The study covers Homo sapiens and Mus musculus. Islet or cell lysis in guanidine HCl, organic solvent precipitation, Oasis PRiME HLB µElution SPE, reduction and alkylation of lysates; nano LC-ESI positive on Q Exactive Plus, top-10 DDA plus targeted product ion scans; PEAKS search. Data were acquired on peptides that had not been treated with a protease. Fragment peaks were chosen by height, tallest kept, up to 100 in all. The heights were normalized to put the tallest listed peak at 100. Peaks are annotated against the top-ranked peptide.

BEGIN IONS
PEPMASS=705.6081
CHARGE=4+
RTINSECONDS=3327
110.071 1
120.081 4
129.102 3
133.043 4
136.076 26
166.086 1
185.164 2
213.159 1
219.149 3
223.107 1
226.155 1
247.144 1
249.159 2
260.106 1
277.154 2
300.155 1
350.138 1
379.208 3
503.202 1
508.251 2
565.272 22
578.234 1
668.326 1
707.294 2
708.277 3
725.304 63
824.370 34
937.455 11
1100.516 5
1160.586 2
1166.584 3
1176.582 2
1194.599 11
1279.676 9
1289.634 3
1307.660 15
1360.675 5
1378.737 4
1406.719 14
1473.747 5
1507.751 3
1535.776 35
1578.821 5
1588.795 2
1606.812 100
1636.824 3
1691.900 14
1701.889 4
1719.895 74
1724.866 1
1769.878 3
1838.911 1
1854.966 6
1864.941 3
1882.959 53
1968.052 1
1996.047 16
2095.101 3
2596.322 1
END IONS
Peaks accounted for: 166.09 y(1)+ +F; 223.11 y(2)+ +G; 379.21 y(3)+ +R; 508.25 y(4)+ +E; 565.27 y(5)+ +G; 725.30 y(6)+ +C[Carbamidomethyl]; 824.37 y(7)+ +V; 937.46 y(8)+ +L; 1100.52 y(9)+ +Y; 247.14 b(2)+ +FV; 1307.66 b(11)+; 1535.78 b(13)+ +VE; 1606.81 b(14)+ +A; 1719.90 b(15)+ +L; 1882.96 b(16)+ +Y; 1996.05 b(17)+ +L; 2095.10 b(18)+ +V; 707.29 y(6)-H2O+; 708.28 y(6)-NH3+; 1588.80 b(14)-H2O+; 1701.89 b(15)-H2O+; 1864.94 b(16)-H2O+; 219.15 a(2)+; 1279.68 a(11)+; 1578.82 a(14)+; 1691.90 a(15)+; 1854.97 a(16)+; 1968.05 a(17)+; 185.16 int LV-CO; 213.16 int LV; 249.16 int LY-CO; 260.11 int VC[Carbamidomethyl]; 277.15 int LY; 300.16 int VEA; 503.20 int C[Carbamidomethyl]GER; 110.07 immonium H; 120.08 immonium F; 133.04 immonium C(cam); 136.08 immonium Y
Leading candidate: FVKQHLC[Carbamidomethyl]GSHLVEALYLVC[Carbamidomethyl]GERGF - 99%
Molecular formula: C127H195N35O34S2
Calculated monoisotopic mass: 2818.4047 Da
Precursor mass error: -0.5 ppm
Share of listed intensity explained: 89%
Bond coverage: 13 of 23
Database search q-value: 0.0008
Protein's organism: Mus musculus